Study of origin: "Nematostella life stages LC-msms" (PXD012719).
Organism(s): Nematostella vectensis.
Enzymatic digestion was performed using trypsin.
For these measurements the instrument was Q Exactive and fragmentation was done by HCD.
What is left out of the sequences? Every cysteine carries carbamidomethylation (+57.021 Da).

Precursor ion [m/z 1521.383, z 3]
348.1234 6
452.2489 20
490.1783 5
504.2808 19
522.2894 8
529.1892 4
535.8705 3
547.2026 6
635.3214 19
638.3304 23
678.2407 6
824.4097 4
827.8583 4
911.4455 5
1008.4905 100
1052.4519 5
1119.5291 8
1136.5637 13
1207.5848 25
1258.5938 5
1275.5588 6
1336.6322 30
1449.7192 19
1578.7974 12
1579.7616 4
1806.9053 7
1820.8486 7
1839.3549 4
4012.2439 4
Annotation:
- 452.2489: y4
- 638.3304: y5 +W
- 824.4097: y6 +W
- 911.4455: y7 +S
- 1008.4905: y8 +P
- 1136.5637: y9 +Q
- 1207.5848: y10 +A
- 1336.6322: y11 +E
- 1449.7192: y12 +I
- 522.2894: b5
- 1119.5291: y9-NH3
- 504.2808: b5-H2O
- 635.3214: b6-H2O
- 348.1234: internal TMD
- 490.1783: internal PTMC
- 547.2026: internal PTMCG
- 678.2407: internal PTMCGM
Ranking:
1. (pyro)-QLVPTMCGMPLNMHLISSMVSDVTMDLQIEAQPSWWSFAK | 90%
Formula: C202H313N49O59S6
Calculated mass: 4561.1323 Da
Backbone bonds with an ion: 10 of 39
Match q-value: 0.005
Protein match: Vitellogenin (NEMVEDRAFT_v1g205229, A7S177)
Position in protein: 909-948
Organism: Nematostella vectensis
Observed mass: 4561.127 Da
Stretches of unproven order: Q1-T5, M6-Q28, S37-K40